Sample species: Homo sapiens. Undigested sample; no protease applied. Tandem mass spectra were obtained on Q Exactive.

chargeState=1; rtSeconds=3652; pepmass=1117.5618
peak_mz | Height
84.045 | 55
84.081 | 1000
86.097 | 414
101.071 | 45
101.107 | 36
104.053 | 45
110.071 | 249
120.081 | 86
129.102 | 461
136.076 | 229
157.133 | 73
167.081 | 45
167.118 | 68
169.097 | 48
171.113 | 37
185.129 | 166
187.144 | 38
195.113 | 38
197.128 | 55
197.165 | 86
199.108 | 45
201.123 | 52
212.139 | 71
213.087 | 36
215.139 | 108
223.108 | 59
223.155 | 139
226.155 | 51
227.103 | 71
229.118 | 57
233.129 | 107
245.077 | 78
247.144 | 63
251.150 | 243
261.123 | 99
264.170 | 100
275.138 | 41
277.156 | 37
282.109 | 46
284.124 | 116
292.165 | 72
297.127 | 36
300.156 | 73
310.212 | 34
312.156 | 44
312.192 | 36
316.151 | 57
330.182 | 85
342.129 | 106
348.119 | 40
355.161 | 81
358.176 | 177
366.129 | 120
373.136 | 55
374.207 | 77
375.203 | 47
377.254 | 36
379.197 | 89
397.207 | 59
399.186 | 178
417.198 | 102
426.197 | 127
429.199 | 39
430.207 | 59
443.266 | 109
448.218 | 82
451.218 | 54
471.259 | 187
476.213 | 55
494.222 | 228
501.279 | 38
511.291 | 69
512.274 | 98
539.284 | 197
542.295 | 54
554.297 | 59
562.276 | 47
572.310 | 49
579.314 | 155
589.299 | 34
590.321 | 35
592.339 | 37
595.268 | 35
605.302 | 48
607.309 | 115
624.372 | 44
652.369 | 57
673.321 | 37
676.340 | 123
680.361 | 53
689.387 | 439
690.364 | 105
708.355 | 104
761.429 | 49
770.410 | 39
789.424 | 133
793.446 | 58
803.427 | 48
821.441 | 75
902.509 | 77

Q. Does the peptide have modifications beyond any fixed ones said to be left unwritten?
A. No modifications to list.

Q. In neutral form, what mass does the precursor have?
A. Take the m/z, subtract 1.00728, multiply what remains by 1, and you get 1116.555 Da.

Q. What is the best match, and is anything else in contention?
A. KYSDITIMF - 0.99

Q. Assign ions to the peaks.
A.
- 84.081: imm K-NH3
- 86.097: imm L/I
- 136.076: imm Y
- 494.222: b4
- 579.314: a5
- 607.309: b5
- 708.355: b6
- 264.170: a2
- 379.197: b3
- 120.081: imm F
- 821.441: b7
- 292.165: b2
- 793.446: a7
- 476.213: b4-H2O
- 680.361: a6
- 803.427: b7-H2O
- 104.053: imm M
- 101.107: a1
- 297.127: y2
- 589.299: b5-H2O

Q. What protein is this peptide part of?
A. Guanidinoacetate N-methyltransferase (GAMT, Q14353), residues 181 to 189.

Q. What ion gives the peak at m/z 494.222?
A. m/z: 494.222 | Ion: b4 | Description: the first 4 residues (KYSD), charge 1+